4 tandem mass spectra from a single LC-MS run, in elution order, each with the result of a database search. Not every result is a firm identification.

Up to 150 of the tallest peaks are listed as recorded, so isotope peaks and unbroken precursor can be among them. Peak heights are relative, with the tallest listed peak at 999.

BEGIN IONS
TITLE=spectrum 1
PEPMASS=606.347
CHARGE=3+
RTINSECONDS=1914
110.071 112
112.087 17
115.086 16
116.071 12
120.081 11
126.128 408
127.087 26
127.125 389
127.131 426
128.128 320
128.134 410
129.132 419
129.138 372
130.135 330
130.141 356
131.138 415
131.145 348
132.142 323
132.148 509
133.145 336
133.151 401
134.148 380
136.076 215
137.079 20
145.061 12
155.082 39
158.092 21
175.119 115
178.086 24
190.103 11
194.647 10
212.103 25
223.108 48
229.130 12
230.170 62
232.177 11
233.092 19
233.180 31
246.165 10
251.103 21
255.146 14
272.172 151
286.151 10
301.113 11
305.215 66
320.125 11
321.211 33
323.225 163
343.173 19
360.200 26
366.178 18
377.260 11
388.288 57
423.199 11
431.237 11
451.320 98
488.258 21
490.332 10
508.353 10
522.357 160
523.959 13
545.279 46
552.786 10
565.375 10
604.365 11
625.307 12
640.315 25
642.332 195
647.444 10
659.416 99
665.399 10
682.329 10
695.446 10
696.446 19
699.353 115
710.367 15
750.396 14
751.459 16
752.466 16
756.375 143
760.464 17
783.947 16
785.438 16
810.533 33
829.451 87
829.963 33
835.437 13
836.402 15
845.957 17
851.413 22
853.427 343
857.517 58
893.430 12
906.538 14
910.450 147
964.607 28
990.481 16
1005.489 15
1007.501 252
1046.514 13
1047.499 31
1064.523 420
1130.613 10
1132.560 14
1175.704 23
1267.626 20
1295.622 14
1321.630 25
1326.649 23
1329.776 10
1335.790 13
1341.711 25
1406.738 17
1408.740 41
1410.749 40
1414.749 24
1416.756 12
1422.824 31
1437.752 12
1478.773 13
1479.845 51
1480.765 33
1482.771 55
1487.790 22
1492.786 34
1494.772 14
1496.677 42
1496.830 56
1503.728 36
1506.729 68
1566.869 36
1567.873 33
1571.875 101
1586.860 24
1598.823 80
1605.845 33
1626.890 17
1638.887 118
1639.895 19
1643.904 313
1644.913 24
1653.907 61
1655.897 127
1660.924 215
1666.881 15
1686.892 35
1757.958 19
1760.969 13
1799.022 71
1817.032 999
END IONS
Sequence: unknown

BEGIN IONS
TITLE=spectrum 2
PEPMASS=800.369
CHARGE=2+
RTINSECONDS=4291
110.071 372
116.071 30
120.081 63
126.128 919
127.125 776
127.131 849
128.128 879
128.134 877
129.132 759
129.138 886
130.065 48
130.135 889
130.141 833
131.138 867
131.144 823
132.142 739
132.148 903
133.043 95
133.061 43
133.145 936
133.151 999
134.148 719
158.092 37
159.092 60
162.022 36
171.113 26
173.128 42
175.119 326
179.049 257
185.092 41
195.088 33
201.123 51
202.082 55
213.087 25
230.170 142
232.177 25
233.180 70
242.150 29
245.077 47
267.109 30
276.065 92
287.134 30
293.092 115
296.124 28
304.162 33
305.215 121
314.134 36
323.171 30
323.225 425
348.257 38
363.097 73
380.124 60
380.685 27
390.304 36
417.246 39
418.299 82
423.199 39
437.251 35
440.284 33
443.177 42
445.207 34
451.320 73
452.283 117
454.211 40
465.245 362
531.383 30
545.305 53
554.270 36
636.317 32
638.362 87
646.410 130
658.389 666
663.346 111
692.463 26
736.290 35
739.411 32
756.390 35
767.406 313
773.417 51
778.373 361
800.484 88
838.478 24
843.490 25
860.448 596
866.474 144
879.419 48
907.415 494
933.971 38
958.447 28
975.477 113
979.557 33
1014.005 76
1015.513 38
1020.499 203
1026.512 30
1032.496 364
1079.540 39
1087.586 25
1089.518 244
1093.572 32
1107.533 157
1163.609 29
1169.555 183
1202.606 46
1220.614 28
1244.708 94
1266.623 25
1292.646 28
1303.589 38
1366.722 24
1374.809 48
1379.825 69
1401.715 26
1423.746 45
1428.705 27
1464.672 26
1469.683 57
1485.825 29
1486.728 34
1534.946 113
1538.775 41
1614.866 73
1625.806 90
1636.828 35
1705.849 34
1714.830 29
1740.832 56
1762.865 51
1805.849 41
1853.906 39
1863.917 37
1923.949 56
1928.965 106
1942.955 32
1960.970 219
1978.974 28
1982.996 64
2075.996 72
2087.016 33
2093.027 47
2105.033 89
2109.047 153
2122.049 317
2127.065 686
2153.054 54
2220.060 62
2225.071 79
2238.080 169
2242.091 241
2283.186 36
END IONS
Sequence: (+304.21)-C(+57.02)PTDELSLSNC(+57.02)
Match probability: 0.99
Other contenders: none close
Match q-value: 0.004
Annotated peaks: 126.13 -> tag reporter, 127.13 -> tag reporter, 127.13 -> tag reporter, 128.13 -> tag reporter, 128.13 -> tag reporter, 129.13 -> tag reporter, 129.14 -> tag reporter, 130.14 -> tag reporter, 130.14 -> tag reporter, 131.14 -> tag reporter, 131.14 -> tag reporter, 132.14 -> tag reporter, 132.15 -> tag reporter, 133.04 -> immonium C(cam), 133.15 -> tag reporter, 133.15 -> tag reporter, 134.15 -> tag reporter, 179.05 -> y1+, 276.07 -> y2-NH3+, 293.09 -> y2+, 296.12 -> internal PTD-H2O, 305.22 -> tag ion, 314.13 -> internal PTD, 363.10 -> y3-NH3+, 380.12 -> y3+, 437.25 -> a1+, 443.18 -> internal PTDE, 465.25 -> b1+, 663.35 -> b3+, 778.37 -> b4+, 879.42 -> a5+, 907.42 -> b5+, 1020.50 -> b6+, 1079.54 -> a7+, 1089.52 -> b7-H2O+, 1107.53 -> b7+, 1202.61 -> b8-H2O+, 1220.61 -> b8+

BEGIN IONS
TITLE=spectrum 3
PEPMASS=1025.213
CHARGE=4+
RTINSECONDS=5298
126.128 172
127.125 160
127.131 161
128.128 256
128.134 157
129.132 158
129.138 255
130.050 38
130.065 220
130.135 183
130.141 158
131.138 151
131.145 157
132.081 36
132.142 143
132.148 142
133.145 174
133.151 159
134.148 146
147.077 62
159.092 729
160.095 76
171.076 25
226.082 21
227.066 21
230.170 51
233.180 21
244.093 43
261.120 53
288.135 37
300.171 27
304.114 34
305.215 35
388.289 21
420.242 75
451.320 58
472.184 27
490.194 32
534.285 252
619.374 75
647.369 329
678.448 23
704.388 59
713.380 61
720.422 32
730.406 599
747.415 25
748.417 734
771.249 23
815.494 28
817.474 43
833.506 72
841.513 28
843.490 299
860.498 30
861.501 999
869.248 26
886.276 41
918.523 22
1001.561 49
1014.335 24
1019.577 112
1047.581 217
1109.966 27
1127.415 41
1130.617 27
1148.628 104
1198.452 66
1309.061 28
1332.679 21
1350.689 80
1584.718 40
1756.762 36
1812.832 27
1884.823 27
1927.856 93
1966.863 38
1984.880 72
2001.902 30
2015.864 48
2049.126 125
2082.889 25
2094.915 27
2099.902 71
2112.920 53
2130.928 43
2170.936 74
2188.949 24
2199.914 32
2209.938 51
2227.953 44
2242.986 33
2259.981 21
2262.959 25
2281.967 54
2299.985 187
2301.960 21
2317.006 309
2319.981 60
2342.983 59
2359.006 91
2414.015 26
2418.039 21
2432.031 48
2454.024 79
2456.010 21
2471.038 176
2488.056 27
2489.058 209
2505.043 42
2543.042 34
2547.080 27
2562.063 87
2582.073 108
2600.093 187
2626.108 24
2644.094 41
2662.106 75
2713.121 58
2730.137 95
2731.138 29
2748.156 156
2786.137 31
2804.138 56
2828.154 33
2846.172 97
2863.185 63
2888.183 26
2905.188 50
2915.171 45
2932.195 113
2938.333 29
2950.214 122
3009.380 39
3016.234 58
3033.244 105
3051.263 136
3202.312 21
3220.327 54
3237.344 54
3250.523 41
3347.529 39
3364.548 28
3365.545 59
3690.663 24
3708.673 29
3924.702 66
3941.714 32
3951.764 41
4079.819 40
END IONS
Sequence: (+304.21)-DNLTLWTSDMQGDGEEQNK(+304.21)EALQDVEDENQ with a calcium ion in place of two protons (+37.947 Da) (unlocalised)
Match probability: 0.90
Other contenders: none close
Annotated peaks: 126.13 -> tag reporter, 127.13 -> tag reporter, 127.13 -> tag reporter, 128.13 -> tag reporter, 128.13 -> tag reporter, 129.13 -> tag reporter, 129.14 -> tag reporter, 130.14 -> tag reporter, 130.14 -> tag reporter, 131.14 -> tag reporter, 131.15 -> tag reporter, 132.14 -> tag reporter, 132.15 -> tag reporter, 133.15 -> tag reporter, 133.15 -> tag reporter, 134.15 -> tag reporter, 147.08 -> y1+, 159.09 -> immonium W, 160.10 -> immonium W 13C, 244.09 -> y2-NH3+, 261.12 -> y2+, 288.14 -> internal WT, 300.17 -> internal LW, 304.11 -> internal TSD, 305.22 -> tag ion, 420.24 -> b1+, 490.19 -> internal WTSD, 534.29 -> b2+, 619.37 -> a3+, 647.37 -> b3+, 720.42 -> a4+, 730.41 -> b4-H2O+, 748.42 -> b4+, 771.25 -> y6+, 833.51 -> a5+, 843.49 -> b5-H2O+, 861.50 -> b5+, 869.25 -> y7-NH3+, 886.28 -> y7+, 1014.34 -> y8+, 1047.58 -> b6+, 1127.42 -> y9+, 1130.62 -> b7-H2O+, 1148.63 -> b7+, 1198.45 -> y10+, 1309.06 -> y20++, 1332.68 -> b9-H2O+, 1350.69 -> b9+, 1984.88 -> y14-NH3+, 2001.90 -> y14+, 2112.92 -> y15-H2O+, 2130.93 -> y15+, 2259.98 -> y16+, 2299.99 -> y17-NH3+, 2317.01 -> y17+, 2414.02 -> y18-H2O+, 2432.03 -> y18+, 2471.04 -> y19-H2O+, 2489.06 -> y19+, 2600.09 -> y20-NH3+, 2730.14 -> y21-H2O+, 2731.14 -> y21-H2O+ 13C, 2748.16 -> y21+, 2846.17 -> y22-NH3+, 2863.19 -> y22+, 2932.20 -> y23-H2O+, 2950.21 -> y23+, 3033.24 -> y24-H2O+, 3051.26 -> y24+, 3220.33 -> y25-NH3+, 3237.34 -> y25+, 3690.66 -> b27-H2O+, 3708.67 -> b27+, 3951.76 -> b29+

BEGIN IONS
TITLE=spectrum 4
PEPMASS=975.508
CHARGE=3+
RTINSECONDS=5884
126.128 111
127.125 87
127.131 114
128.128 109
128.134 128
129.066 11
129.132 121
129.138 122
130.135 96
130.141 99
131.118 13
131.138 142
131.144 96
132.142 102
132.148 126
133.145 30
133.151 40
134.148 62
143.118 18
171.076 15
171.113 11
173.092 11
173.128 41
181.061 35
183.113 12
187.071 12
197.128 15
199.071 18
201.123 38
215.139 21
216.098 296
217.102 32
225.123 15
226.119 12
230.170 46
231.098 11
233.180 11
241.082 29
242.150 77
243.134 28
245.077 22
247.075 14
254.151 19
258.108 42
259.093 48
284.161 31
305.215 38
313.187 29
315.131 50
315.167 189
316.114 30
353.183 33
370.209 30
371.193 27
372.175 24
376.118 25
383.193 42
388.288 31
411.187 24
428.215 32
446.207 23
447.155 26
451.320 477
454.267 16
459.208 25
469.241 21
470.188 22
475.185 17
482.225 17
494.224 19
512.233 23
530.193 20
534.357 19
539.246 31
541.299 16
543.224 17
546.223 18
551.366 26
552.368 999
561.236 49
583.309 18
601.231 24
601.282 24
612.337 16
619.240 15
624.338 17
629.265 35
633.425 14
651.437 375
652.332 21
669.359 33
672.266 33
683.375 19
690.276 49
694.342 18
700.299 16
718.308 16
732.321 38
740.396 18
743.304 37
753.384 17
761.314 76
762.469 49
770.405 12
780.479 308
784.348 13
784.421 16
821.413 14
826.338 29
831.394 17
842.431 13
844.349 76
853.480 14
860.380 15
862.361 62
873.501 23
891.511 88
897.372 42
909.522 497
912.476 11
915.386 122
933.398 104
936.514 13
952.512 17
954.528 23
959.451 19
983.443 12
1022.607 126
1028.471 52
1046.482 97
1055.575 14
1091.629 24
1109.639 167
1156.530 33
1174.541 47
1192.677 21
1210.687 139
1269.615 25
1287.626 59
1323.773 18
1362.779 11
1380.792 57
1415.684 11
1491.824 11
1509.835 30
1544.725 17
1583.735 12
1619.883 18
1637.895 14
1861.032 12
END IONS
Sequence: SQVMDEATALQLQEGLTSIEEVTK(+304.21)
Match probability: 0.99
Other contenders: none close
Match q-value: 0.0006
Annotated peaks: 126.13 -> tag reporter, 127.13 -> tag reporter, 127.13 -> tag reporter, 128.13 -> tag reporter, 128.13 -> tag reporter, 129.13 -> tag reporter, 129.14 -> tag reporter, 130.14 -> tag reporter, 130.14 -> tag reporter, 131.14 -> tag reporter, 131.14 -> tag reporter, 132.14 -> tag reporter, 132.15 -> tag reporter, 133.15 -> tag reporter, 133.15 -> tag reporter, 134.15 -> tag reporter, 143.12 -> internal GL-CO, 171.11 -> internal GL, 173.09 -> internal AT, 173.13 -> internal SI-CO, 183.11 -> internal SI-H2O, 187.07 -> internal EG, 197.13 -> internal LT-H2O, 199.07 -> b2-NH3+, 201.12 -> internal SI, 215.14 -> internal LT, 216.10 -> b2+, 217.10 -> b2+ 13C, 225.12 -> internal IE-H2O, 231.10 -> internal EE-CO, 241.08 -> internal EE-H2O, 242.15 -> internal LQ, 243.13 -> internal IE, 245.08 -> internal DE, 247.08 -> internal MD, 258.11 -> internal QE, 259.09 -> internal EE, 305.22 -> tag ion, 313.19 -> internal ALQ, 315.13 -> internal QEG, 315.17 -> b3+, 316.11 -> internal DEA, 353.18 -> internal LQE-H2O, 370.21 -> internal QLQ, 371.19 -> internal LQE, 372.18 -> internal IEE, 376.12 -> internal MDE, 428.22 -> internal LQEG, 446.21 -> b4+, 447.16 -> internal MDEA, 451.32 -> y1+, 459.21 -> internal SIEE, 475.19 -> internal VMDE, 534.36 -> y2-H2O+, 543.22 -> b5-H2O+, 552.37 -> y2+, 561.24 -> b5+, 633.43 -> y3-H2O+, 651.44 -> y3+, 672.27 -> b6-H2O+, 690.28 -> b6+, 743.30 -> b7-H2O+, 761.31 -> b7+, 762.47 -> y4-H2O+, 780.48 -> y4+, 844.35 -> b8-H2O+, 862.36 -> b8+, 891.51 -> y5-H2O+, 909.52 -> y5+, 915.39 -> b9-H2O+, 933.40 -> b9+, 1022.61 -> y6+, 1028.47 -> b10-H2O+, 1046.48 -> b10+, 1091.63 -> y7-H2O+, 1109.64 -> y7+, 1156.53 -> b11-H2O+, 1174.54 -> b11+, 1192.68 -> y8-H2O+, 1210.69 -> y8+, 1269.62 -> b12-H2O+, 1287.63 -> b12+, 1323.77 -> y9+, 1362.78 -> y10-H2O+, 1380.79 -> y10+, 1415.68 -> b13+, 1491.82 -> y11-H2O+, 1509.84 -> y11+, 1544.73 -> b14+, 1583.74 -> b15-H2O+, 1619.88 -> y12-H2O+, 1637.90 -> y12+, 1861.03 -> y14-H2O+

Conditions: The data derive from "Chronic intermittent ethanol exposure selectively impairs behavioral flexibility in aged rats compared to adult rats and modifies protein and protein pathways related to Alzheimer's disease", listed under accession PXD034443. The sample under study is from Rattus norvegicus. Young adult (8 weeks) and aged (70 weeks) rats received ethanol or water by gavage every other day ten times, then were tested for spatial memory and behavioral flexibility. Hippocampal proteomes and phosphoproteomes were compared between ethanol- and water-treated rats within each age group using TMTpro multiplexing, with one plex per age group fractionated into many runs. The proteins had been digested by trypsin. Which instrument? Q Exactive HF.